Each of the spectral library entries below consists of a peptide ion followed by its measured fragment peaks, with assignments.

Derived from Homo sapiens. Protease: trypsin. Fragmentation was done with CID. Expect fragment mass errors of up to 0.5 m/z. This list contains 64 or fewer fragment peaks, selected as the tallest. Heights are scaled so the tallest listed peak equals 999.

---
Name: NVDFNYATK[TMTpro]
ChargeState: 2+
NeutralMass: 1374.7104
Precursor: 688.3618
mz_values: [214.1, 318.2, 321.3, 329.2, 336.2, 337.1, 377.2, 448.2, 451.3, 452.3, 466.3, 476.2, 477.3, 495.4, 497.4, 498.2, 540.1, 552.4, 553.1, 553.4, 573.1, 590.2, 605.3, 617.4, 623.4, 624.4, 652.3, 655.4, 656.4, 657.5, 661.9, 662.4, 667.2, 667.9, 670.3, 670.8, 671.3, 676.3, 679.4, 679.8, 680.3, 719.3, 736.3, 737.3, 740.5, 753.3, 754.3, 786.5, 787.5, 790.3, 799.4, 806.8, 807.4, 808.3, 824.3, 825.3, 900.5, 901.5, 908.4, 909.3, 925.4, 926.3, 1047.6, 1162.6]
intensity_values: [47, 54, 222, 71, 173, 50, 44, 39, 693, 72, 63, 92, 59, 84, 47, 38, 41, 775, 38, 56, 151, 163, 53, 38, 999, 163, 60, 58, 78, 235, 38, 55, 119, 50, 382, 188, 103, 55, 487, 293, 76, 43, 226, 44, 40, 445, 112, 308, 45, 60, 66, 78, 308, 56, 271, 54, 355, 64, 140, 44, 192, 47, 97, 145]
assignment: ["b2", null, null, "b3", null, null, null, "a4", "y1", "y1 13C", null, "b4", null, null, null, null, null, "y2", null, null, null, "b5", "y3-H2O", null, "y3", "y3 13C", null, null, null, null, null, null, null, null, null, null, null, null, "precursor-H2O²⁺", null, null, null, "b6-NH3", "b6-NH3 13C", null, "b6", "b6 13C", "y4", "y4 13C", null, null, null, "b7-NH3", "b7-NH3 13C", "b7", "b7 13C", "y5", "y5 13C", "b8-NH3", "b8-NH3 13C", "b8", "b8 13C", "y6", "y7"]
Chance of being right: 0.99

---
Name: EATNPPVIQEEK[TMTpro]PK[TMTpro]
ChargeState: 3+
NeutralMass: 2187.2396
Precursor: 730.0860
mz_values: [335.1, 392.3, 398.2, 416.2, 451.3, 479.2, 490.8, 491.3, 496.2, 545.4, 548.3, 549.3, 555.4, 585.9, 591.6, 592.1, 613.4, 613.8, 618.8, 619.9, 620.4, 629.7, 630.0, 630.4, 657.4, 663.3, 663.7, 664.2, 675.4, 683.9, 684.4, 685.0, 691.3, 692.3, 693.3, 698.3, 698.8, 709.4, 712.4, 713.3, 718.4, 718.8, 721.4, 740.4, 740.9, 741.4, 804.4, 805.4, 812.4, 819.5, 820.9, 821.4, 822.0, 822.4, 838.5, 839.0, 839.5, 840.2, 887.0, 887.5, 888.1, 932.4, 944.0, 944.5]
intensity_values: [25, 22, 37, 32, 22, 34, 35, 23, 24, 28, 280, 64, 33, 35, 322, 999, 59, 40, 19, 69, 35, 43, 85, 57, 30, 37, 63, 45, 36, 139, 103, 28, 41, 56, 23, 227, 85, 44, 125, 29, 35, 31, 19, 113, 88, 42, 42, 43, 29, 29, 65, 87, 26, 19, 123, 153, 55, 21, 383, 528, 239, 22, 28, 33]
assignment: [null, null, null, "b4", "y1", null, null, null, null, null, "y2", "y2 13C", null, null, "y10³⁺", null, null, null, null, null, null, null, "y11³⁺", null, null, null, null, null, null, "y6²⁺", null, null, null, null, null, null, null, "b7", null, null, null, null, null, "y7²⁺", null, null, null, null, null, null, null, "b12²⁺", null, "b8", null, "y9²⁺", null, null, null, "y10²⁺", null, null, null, null]
Chance of being right: 0.99

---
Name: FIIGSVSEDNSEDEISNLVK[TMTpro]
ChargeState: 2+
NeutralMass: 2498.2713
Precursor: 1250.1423
mz_values: [451.3, 550.4, 599.4, 663.4, 777.5, 864.6, 865.1, 865.6, 948.4, 970.7, 977.6, 1055.7, 1063.5, 1106.7, 1107.2, 1111.0, 1113.1, 1116.4, 1117.0, 1120.0, 1120.7, 1122.3, 1143.3, 1156.3, 1176.0, 1183.3, 1214.4, 1218.5, 1221.7, 1222.7, 1223.5, 1224.5, 1232.2, 1232.6, 1233.1, 1262.5, 1350.7, 1351.6, 1393.6, 1394.5, 1437.8, 1458.7, 1522.6, 1529.7, 1533.8, 1551.8, 1552.8, 1600.6, 1617.7, 1618.7, 1635.7, 1649.8, 1666.9, 1668.0, 1795.9, 1836.7, 1865.0, 1865.8, 1882.9, 1883.5, 1883.8, 1932.8, 1949.9, 1950.7]
intensity_values: [714, 442, 74, 170, 151, 999, 82, 220, 64, 62, 245, 65, 96, 210, 66, 208, 66, 109, 135, 294, 78, 58, 65, 80, 82, 63, 96, 85, 415, 60, 98, 91, 105, 187, 116, 60, 91, 58, 134, 63, 229, 59, 94, 61, 73, 191, 101, 58, 193, 151, 196, 74, 281, 125, 164, 78, 71, 66, 382, 58, 133, 82, 234, 67]
assignment: ["y1", "y2", "b6-H2O", "y3", "y4", "y5", null, null, "b9", null, "y6", null, "y17²⁺", "y7", null, "y18-H2O²⁺", null, null, null, "y18²⁺", null, null, null, null, null, null, null, null, "y8", "y8 13C", null, null, null, null, null, null, "y9", "y9 13C", "b13", "b13 13C", "y10", null, "b14", null, "y11-H2O", "y11", "y11 13C", null, "b15-H2O", null, "b15", "y12-NH3", "y12", "y12 13C", "y13", "b17", "y14-H2O", null, "y14", null, null, "b18-NH3", "b18", "b18 13C"]
Chance of being right: 0.99